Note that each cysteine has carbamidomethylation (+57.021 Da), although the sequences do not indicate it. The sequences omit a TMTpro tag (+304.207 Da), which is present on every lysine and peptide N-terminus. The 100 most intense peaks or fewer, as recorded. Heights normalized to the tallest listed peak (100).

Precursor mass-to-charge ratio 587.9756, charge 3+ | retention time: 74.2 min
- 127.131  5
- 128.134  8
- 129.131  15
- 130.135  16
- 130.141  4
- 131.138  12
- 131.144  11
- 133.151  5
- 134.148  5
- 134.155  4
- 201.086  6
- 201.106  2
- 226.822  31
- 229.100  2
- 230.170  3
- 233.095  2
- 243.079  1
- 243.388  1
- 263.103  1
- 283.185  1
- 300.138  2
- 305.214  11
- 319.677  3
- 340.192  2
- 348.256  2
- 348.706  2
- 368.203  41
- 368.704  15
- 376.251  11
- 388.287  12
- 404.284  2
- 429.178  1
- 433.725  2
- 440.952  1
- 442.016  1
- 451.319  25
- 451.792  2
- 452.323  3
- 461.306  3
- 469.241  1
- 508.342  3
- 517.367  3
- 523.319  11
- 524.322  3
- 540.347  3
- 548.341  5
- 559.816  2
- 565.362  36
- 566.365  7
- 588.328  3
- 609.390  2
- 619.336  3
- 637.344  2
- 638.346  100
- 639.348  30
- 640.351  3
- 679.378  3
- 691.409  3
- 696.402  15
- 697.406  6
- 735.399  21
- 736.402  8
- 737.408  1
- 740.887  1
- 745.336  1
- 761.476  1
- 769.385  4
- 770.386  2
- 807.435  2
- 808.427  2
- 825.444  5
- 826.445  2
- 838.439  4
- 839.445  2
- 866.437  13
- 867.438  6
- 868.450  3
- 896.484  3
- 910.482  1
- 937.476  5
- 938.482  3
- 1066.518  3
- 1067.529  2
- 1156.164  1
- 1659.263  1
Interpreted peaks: y1 +K 451.319 | y2 +N 565.362 | y2^2 283.185 | y3 +M 696.402 | y3^2 348.706 | y4 +E 825.444 | y5 +A 896.484 | b1 +A 376.251 | b2 +F 523.319 | b3 +D 638.346 | b4 +P 735.399 | b5 +M 866.437 | b6 +A 937.476 | b7 +E 1066.518 | y2-NH3 548.341 | y3-NH3 679.378 | y3-NH3^2 340.192 | y4-H2O 807.435 | a1 348.256 | a5 838.439 | int AE 201.086 | int PM-CO 201.106 | int PM 229.100 | int FD 263.103 | int PMA 300.138 | int PMAE 429.178 | intact tag 305.214 | tag reporter 127.131 | tag reporter 128.134 | tag reporter 129.131 | tag reporter 130.135 | tag reporter 130.141 | tag reporter 131.138 | tag reporter 131.144 | tag reporter 133.151 | tag reporter 134.148 | tag reporter 134.155 | y1 iso1 452.323 | b2 iso1 524.322 | y2 iso1 566.365 | b3 iso1 639.348 | b3 iso2 640.351 | y3 iso1 697.406 | b4 iso1 736.402 | b4 iso2 737.408 | y4 iso1 826.445 | a5 iso1 839.445 | b5 iso1 867.438 | b6 iso1 938.482 | b7 iso1 1067.529
Candidate sequences:
  AFDPMAEMNK	very high
Mods: only the fixed ones
Elemental formula: C65[13C]14H126N14[15N]4O22S2
Monoisotopic mass: 1760.9087 Da
Precursor error: -2.1 ppm
Share of listed intensity explained: 74%
Cleavages seen: 9 of 9
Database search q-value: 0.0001
From protein: DUF3617 domain-containing protein (Bd2314, Q6MKR9)
Order not shown by the fragments: none

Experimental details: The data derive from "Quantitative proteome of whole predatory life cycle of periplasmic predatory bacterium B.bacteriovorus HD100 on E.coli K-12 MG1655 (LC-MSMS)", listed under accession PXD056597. The sample derives from Bdellovibrio bacteriovorus HD100. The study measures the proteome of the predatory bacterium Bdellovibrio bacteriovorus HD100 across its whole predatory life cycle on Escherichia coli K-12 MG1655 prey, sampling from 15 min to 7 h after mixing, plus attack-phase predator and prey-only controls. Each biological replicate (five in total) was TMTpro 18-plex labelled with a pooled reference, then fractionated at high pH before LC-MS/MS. Sample details: strain: HD100 and K-12 MG1655; material: cell pellet; genotype: wild type; medium: Ca/HEPES buffer. The protease here was trypsin. Note that the instrument was Orbitrap Fusion Lumos.